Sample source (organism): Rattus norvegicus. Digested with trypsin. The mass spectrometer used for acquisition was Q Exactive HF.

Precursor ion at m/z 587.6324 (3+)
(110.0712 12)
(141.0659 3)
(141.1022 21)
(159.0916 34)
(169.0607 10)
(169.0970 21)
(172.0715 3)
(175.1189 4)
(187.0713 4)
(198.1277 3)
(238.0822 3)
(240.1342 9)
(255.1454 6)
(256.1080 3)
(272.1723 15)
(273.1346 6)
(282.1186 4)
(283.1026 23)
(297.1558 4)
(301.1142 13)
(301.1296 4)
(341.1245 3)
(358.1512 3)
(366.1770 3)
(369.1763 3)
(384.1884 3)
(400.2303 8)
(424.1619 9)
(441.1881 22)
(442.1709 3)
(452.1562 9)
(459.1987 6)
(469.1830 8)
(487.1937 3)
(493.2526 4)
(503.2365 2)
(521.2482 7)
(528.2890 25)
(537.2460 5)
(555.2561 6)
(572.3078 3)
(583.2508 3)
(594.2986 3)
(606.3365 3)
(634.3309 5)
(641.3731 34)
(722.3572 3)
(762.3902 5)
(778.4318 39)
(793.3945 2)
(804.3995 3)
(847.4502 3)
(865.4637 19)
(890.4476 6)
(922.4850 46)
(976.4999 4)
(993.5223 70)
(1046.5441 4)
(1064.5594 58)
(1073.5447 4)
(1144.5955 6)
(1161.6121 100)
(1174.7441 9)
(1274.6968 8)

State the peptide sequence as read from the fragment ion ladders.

With m/z 587.6324 and charge 3+, the precursor has a neutral mass of 1759.875 Da.

In the y series, reading runs from the C-terminus and begins at water plus a proton (19.018):
y1 175.1189: +156.1011 = R
y2 272.1723: +97.0534 = P
y3 400.2303: +128.0580 = Q
y4 528.2890: +128.0587 = Q
y5 641.3731: +113.0841 = L/I
y6 778.4318: +137.0587 = H
y7 865.4637: +87.0319 = S
y8 922.4850: +57.0213 = G
y9 993.5223: +71.0373 = A
y10 1064.5594: +71.0371 = A
y11 1161.6121: +97.0527 = P
y12 1274.6968: +113.0847 = L/I
Subtract the last y ion from the whole peptide (MH+): 486.19 = a gap (residues unknown)

b series read N-terminus first; origin at a proton (1.007):
b? 187.0713: +186.0640 = tentatively W, or A + D, or E + G, order unknown
b? 301.1142: +114.0429 = N
b? 487.1937: +186.0795 = W

These steps get as far as [186.0640 Da]NWLPAAGSHLQQPR, leaving the gaps open. Any L could be I.

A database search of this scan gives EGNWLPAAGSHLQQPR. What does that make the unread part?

186.0640: EG, 186.064 by calculation
The whole peptide comes to 1759.875 Da, against 1759.875 measured.

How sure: 99%
Peak identities: 1161.6121 (y(11)) | 993.5223 (y(9)) | 1064.5594 (y(10)) | 922.4850 (y(8)) | 778.4318 (y(6)) | 641.3731 (y(5)) | 159.0916 (Imm-W) | 528.2890 (y(4)) | 283.1026 (b(3)-H2O) | 141.1022 (internal-PA-CO) | 169.0970 (internal-PA) | 865.4637 (y(7)) | 272.1723 (y(2)) | 301.1142 (b(3)) | 110.0712 (Imm-H) | 169.0607 (b(2)-H2O) | 240.1342 (internal-PAA) | 469.1830 (b(4)-H2O) | 400.2303 (y(3)) | 1274.6968 (y(12)) | 521.2482 (internal-PAAGSH) | 255.1454 (y(2)-NH3) | 1144.5955 (y(11)-NH3) | 273.1346 (internal-NW-CO) | 459.1987 (a(4)) | 297.1558 (internal-PAAG) | 175.1189 (y(1)) | 976.4999 (y(9)-NH3) | 1046.5441 (y(10)-H2O) | 187.0713 (b(2)) | 301.1296 (internal-NW) | 282.1186 (internal-GSH) | 583.2508 (b(5)-NH3) | 572.3078 (y(11)-H2O++) | 487.1937 (b(4)) | 384.1884 (internal-PAAGS) | 172.0715 (internal-GN) | 847.4502 (y(7)-H2O) | 358.1512 (internal-GNW)